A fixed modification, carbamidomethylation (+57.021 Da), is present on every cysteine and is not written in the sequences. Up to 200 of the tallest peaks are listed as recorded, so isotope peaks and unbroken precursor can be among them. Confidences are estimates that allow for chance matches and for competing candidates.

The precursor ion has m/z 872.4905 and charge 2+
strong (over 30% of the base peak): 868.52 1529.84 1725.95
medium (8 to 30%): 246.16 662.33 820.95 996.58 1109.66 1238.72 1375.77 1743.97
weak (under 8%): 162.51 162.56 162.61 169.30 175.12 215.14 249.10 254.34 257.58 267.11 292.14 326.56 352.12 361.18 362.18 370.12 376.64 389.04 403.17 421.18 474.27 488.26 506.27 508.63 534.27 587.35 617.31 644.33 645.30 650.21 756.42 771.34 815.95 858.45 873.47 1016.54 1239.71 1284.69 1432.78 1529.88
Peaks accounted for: y1 (175.12) | y2 (246.16) | y3 (361.18) | y4 (474.27) | y5 (587.35) | y8 (868.52) | y9 (996.58) | y10 (1109.66) | y11 (1238.72) | y12 (1375.77) | y13 (1432.78) | y14 (1529.84) | y15 2+ (815.95) | b2 (215.14) | b5 (506.27) | y14-H2O 2+ (756.42) | b5-H2O (488.26) | b6-H2O (617.31) | b8-H2O (858.45) | precursor (1743.97) | int. HE-H2O (249.10) | int. HE (267.11) | int. PGH (292.14) | int. PGHE (421.18) | int. PGHEL (534.27) | int. PGHELQ (662.33)
Putative peptide: LTPGHELQPLALIDAR
Confidence in the match: 0.99
PTMs: none
Molecular formula: C78H130N22O23
Calculated mass: 1742.9679 Da
Matched intensity: 78%
Backbone bonds with an ion: 13 of 15
Order not shown by the fragments: P9-A11

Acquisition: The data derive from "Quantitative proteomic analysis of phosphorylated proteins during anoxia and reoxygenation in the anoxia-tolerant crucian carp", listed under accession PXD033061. The sample was prepared from Carassius carassius. Conditions of this sample: material: brain; extract: phosphopeptides (TiO2 enrichment). Enzyme: trypsin. The measurements were made on Q Exactive.